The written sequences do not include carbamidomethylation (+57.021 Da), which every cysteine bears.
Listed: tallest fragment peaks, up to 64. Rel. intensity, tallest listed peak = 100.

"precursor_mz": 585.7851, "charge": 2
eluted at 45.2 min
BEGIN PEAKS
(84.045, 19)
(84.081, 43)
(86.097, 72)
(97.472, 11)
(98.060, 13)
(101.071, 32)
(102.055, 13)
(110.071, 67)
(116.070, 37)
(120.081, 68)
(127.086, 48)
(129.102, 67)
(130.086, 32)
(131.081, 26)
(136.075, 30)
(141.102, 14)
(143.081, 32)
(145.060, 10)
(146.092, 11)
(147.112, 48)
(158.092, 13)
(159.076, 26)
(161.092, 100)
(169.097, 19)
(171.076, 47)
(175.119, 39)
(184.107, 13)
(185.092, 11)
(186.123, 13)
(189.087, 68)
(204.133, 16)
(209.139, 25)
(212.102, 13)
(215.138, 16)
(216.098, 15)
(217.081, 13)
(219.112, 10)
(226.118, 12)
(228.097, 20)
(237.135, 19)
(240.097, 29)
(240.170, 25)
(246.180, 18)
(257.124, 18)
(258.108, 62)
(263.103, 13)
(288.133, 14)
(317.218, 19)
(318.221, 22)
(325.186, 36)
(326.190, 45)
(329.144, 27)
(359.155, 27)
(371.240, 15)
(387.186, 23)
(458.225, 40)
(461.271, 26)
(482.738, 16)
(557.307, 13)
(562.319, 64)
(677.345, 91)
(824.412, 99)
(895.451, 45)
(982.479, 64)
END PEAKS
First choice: TSSAFDTSQVK
Estimated confidence: near certain
Other contenders: none
Theoretical neutral mass: 1169.5564 Da
Precursor mass error: -0.7 ppm
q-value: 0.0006
Protein: Spectrin alpha chain, non-erythrocytic 1 (Sptan1, P16546)
Position in protein: 1726-1736
Organism: Mus musculus
Observed mass: 1169.556 Da
Stretches of unproven order: T1-S2, S8-Q9
Matched peaks:
147.11  y1
246.18  y2
461.27  y4
562.32  y5
677.35  y6
824.41  y7
895.45  y8
982.48  y9
189.09  b2
129.10  y1-H2O
130.09  y1-NH3
482.74  y9-H2O++
171.08  b2-H2O
258.11  b3-H2O
329.14  b4-H2O
161.09  a2
131.08  int SA-CO
159.08  int SA
216.10  int SQ
217.08  int DT
219.11  int AF
263.10  int FD
84.05  Q-NH3 immonium
84.08  K-NH3 immonium
101.07  Q immonium
120.08  F immonium

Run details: The sample derives from Mus musculus. Conditions of this sample: genotype: wild type. Peptides were generated by digestion with trypsin. Run on Q Exactive Plus, fragmented with HCD.